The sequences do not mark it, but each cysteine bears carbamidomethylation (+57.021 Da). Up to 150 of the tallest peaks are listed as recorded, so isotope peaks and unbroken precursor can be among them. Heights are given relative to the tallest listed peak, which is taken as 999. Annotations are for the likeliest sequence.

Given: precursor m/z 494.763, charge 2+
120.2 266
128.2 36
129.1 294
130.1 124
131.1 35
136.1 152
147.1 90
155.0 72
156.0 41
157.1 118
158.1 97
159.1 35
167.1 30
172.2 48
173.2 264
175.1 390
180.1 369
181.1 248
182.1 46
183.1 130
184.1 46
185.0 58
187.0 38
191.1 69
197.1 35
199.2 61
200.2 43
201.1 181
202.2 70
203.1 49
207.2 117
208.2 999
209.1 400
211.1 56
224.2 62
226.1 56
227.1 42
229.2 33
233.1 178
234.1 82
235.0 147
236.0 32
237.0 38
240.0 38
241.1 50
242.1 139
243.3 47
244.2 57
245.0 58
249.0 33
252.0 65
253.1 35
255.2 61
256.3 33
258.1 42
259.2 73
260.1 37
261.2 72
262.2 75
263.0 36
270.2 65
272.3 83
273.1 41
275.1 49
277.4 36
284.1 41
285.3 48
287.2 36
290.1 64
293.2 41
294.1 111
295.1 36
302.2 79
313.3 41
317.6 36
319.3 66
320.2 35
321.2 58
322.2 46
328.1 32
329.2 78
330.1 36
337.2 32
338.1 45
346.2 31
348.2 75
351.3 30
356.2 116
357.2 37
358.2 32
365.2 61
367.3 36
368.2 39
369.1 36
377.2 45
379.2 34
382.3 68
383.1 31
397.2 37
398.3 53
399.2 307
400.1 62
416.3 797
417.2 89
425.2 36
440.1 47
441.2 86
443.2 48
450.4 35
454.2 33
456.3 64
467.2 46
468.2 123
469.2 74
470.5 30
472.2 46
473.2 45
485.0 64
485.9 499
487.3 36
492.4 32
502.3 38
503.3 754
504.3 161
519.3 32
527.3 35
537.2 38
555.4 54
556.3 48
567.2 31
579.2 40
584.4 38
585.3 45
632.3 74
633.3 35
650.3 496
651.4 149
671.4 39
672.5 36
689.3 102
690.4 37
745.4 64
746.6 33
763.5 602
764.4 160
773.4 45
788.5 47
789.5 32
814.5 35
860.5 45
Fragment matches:
| m/z | ion |
|---|---|
| 175.1 | y1 |
| 262.2 | y2 |
| 319.3 | y3 |
| 416.3 | y4 |
| 503.3 | y5 |
| 650.3 | y6 |
| 763.5 | y7 |
| 860.5 | y8 |
| 226.1 | b2 |
| 814.5 | b8 |
| 157.1 | y1-18 |
| 399.2 | y4-17 |
| 632.3 | y6-18 |
| 745.4 | y7-18 |
| 208.2 | b2-18 |
| 321.2 | b3-18 |
| 468.2 | b4-18 |
| 485.9 | prec-18(2+) |
| 120.2 | imm. F |
| 400.1 | y4-17+i |
| 417.2 | y4+i |
| 504.3 | y5+i |
| 651.4 | y6+i |
| 746.6 | y7-18+i |
| 764.4 | y7+i |
Match: QPLFSPGSR, confident
PTMs: none
Formula: C44H69N13O13
Calculated monoisotopic mass: 987.5138 Da
Bond coverage: 8 of 8
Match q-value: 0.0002
Source protein: Family with sequence similarity 110, member A (Fam110a, A0A8I5ZVL3)
Species: Rattus norvegicus
Precursor neutral mass: 987.511 Da

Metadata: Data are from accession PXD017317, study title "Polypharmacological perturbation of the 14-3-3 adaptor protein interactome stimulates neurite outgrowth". organism=Rattus norvegicus. Experimental condition: material: cortical neuron lysate; time: 7 days in vitro; extract: GST-14-3-3 epsilon pull-down. Digestion protease: trypsin. Which instrument? Orbitrap Fusion. Expect fragment mass errors of up to 0.5 m/z.